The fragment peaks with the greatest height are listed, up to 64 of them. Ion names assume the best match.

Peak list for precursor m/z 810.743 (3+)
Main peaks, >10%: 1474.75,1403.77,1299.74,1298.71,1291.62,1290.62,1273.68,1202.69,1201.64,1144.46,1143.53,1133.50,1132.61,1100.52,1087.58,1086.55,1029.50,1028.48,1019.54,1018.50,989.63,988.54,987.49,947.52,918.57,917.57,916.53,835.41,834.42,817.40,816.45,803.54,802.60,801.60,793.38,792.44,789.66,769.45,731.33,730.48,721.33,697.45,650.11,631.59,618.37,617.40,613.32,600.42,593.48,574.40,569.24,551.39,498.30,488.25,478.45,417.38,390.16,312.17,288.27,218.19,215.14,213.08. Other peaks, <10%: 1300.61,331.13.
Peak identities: 213.08 = b2-NH3+, 288.27 = y2+, 417.38 = y3+, 488.25 = y4+, 574.40 = b5+, 617.40 = y5+, 618.37 = y5+ isotope, 650.11 = y12++, 721.33 = b6+, 730.48 = y6+, 731.33 = y6+ isotope, 801.60 = y7+, 816.45 = b7-H2O+, 817.40 = b7-NH3+, 834.42 = b7+, 835.41 = b7+ isotope, 916.53 = y8+, 917.57 = y8+ isotope, 947.52 = b8+, 987.49 = y9+, 988.54 = y9+ isotope, 1018.50 = b9+, 1019.54 = b9+ isotope, 1086.55 = y10+, 1087.58 = y10+ isotope, 1132.61 = b10+, 1133.50 = b10+ isotope, 1201.64 = y11+, 1202.69 = y11+ isotope, 1298.71 = y12+, 1299.74 = y12+ isotope
Candidate: DNSKEFLIANPDVADAIEAEIR (confident)
Theoretical neutral mass: 2429.2074 Da
Share of listed intensity explained: 59%
Order not fixed by the main ion series: D1-E5, I21-R22

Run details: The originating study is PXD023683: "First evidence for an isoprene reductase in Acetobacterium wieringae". Sample conditions: organism: enrichment culture (Acetobacterium wieringae and Comamonas sp.); material: cells; medium: H2/bicarbonate minimal medium; treatment: no isoprene; time: 10 days. The proteins underwent trypsin digestion. The instrument in this experiment was Orbitrap Fusion Lumos; ions were fragmented by HCD. Expect fragment mass errors of up to 0.5 m/z.